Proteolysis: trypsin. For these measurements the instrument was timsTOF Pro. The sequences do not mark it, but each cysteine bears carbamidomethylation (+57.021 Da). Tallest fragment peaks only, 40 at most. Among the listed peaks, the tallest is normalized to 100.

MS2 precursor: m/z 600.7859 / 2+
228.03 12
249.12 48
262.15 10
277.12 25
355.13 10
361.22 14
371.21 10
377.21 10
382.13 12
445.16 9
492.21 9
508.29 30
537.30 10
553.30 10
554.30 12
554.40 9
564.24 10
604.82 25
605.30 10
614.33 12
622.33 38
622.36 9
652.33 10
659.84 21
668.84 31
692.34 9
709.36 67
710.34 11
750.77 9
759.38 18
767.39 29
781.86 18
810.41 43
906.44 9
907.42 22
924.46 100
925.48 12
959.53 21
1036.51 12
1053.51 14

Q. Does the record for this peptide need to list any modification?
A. No, nothing to report.

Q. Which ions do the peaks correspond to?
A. y2 +SR = 262.15 | y3 +V = 361.22 | y4 +F = 508.29 | y5 +N = 622.33 | y6 +S = 709.36 | y7 +T = 810.41 | y8 +N = 924.46 | y9 +E = 1053.51 | b2 +FE = 277.12 | b4 +NT = 492.21 | y5-NH3 = 605.30 | y6-NH3 = 692.34 | y8-H2O = 906.44 | y8-NH3 = 907.42 | a2 = 249.12

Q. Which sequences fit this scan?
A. {"FENTSNFVSR": "99%"}

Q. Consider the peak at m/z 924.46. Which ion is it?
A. The peak at m/z 924.46 is y8: the last 8 residues (NTSNFVSR), charge 1+.

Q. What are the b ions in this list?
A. b2 and b4.

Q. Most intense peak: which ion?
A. m/z 924.46 is labelled y8, which refers to the last 8 residues (NTSNFVSR), charge 1+.